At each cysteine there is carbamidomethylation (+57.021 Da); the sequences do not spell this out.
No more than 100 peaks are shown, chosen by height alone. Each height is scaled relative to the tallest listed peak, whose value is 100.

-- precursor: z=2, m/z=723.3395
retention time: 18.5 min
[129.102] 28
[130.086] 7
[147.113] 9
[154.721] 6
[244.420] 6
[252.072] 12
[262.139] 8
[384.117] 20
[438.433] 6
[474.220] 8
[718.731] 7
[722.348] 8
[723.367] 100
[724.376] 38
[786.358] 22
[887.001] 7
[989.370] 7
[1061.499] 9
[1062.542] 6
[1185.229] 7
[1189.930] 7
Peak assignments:
147.113: y1
262.139: y2
474.220: y4
786.358: y7
129.102: y1-H2O
130.086: y1-NH3
Peptide matches:
1. KEEATTPTNPDDK	90%
PTMs: none
Explained intensity: 25%
Bond coverage: 4 of 12
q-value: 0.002

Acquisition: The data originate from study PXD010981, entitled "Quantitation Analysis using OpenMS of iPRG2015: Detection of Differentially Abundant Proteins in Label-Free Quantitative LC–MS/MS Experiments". The sample was sourced from Saccharomyces cerevisiae. Experimental condition: strain: S288c (ATCC 204508); material: tryptic digest of whole cells with spiked-in protein digests; spike-in mixture: sample 1. Peptides were produced with trypsin as the protease. Spectra from Q Exactive, fragmentation method HCD.